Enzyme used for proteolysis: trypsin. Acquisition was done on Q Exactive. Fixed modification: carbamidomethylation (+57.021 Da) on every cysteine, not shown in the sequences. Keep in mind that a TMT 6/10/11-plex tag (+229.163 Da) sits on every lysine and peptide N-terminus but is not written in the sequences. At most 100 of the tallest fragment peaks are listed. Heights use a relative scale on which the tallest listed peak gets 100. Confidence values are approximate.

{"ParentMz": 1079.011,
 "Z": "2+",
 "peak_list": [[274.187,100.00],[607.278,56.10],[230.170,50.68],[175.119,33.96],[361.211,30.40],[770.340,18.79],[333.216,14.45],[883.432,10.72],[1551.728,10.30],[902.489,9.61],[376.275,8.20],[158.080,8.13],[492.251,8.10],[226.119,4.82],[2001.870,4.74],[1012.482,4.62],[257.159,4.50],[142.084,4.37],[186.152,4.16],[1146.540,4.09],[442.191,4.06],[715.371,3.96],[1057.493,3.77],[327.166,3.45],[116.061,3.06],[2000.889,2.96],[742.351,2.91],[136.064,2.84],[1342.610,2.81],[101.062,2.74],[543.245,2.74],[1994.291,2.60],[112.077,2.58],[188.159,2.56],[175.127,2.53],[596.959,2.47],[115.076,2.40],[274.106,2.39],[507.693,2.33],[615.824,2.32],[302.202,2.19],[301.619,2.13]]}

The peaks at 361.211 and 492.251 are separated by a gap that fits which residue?
That is a gap of 131.040, so it matches methionine (M) (residue mass 131.040).

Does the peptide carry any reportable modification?
No, none to report.

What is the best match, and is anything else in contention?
{"MMDYLQGSGETPQTDVR": "99%"}

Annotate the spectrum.
274.187 = y(2)+, 607.278 = b(3)+, 230.170 = cleaved tag, 175.119 = y(1)+, 361.211 = b(1)+, 770.340 = b(4)+, 333.216 = a(1)+, 883.432 = b(5)+, 492.251 = b(2)+, 226.119 = internal PQ, 257.159 = y(2)-NH3+, 1146.540 = y(11)+, 442.191 = internal PQTD, 715.371 = y(6)+, 327.166 = internal TPQ, 742.351 = a(4)+

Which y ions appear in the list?
y1, y2, y6 and y11.

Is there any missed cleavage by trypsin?
The peptide contains none.

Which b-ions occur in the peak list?
b1, b2, b3, b4 and b5.

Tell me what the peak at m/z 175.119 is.
m/z 175.119 represents y(1)+, namely the last residue (R), charge 1+.